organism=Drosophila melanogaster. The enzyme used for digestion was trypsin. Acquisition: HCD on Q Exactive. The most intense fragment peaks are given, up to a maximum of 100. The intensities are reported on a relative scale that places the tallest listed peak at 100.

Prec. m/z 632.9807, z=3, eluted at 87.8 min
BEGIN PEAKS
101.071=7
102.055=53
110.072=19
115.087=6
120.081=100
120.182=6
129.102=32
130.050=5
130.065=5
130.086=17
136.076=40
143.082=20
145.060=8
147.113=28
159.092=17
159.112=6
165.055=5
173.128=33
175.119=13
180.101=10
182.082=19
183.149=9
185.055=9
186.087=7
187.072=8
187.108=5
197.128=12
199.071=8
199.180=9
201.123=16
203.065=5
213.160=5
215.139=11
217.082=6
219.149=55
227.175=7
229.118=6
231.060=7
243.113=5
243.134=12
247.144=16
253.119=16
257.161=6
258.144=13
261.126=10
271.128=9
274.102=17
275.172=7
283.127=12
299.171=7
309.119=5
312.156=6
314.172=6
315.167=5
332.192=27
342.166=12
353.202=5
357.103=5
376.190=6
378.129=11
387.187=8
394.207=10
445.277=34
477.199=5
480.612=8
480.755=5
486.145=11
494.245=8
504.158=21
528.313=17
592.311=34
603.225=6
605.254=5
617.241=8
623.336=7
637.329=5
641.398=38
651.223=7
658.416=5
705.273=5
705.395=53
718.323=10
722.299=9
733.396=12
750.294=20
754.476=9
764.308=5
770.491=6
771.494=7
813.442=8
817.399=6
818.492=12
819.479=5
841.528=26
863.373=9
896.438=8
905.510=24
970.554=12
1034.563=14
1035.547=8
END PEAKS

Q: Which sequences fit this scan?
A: VFN[Deamidated]DSGEIESIIM[Oxidation]LGQK (confidence 0.95)

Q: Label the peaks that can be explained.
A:
mz,ion
147.113,y(1)
275.172,y(2)
332.192,y(3)
445.277,y(4)
592.311,y(5)
705.395,y(6)
353.202,y(6)²⁺
905.510,y(8)
1034.563,y(9)
247.144,b(2)
477.199,b(4)
750.294,b(7)
863.373,b(8)
129.102,y(1)-H2O
130.086,y(1)-NH3
257.161,y(2)-H2O
258.144,y(2)-NH3
315.167,y(3)-NH3
528.313,y(5)-CH4SO
641.398,y(6)-CH4SO
970.554,y(9)-CH4SO
219.149,a(2)
722.299,a(7)
274.102,internal SGE
299.171,internal LGQ
378.129,internal FN[Deamidated]D
387.187,internal SGEI
101.071,immonium Q
102.055,immonium E
120.081,immonium F

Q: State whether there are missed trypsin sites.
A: It has none.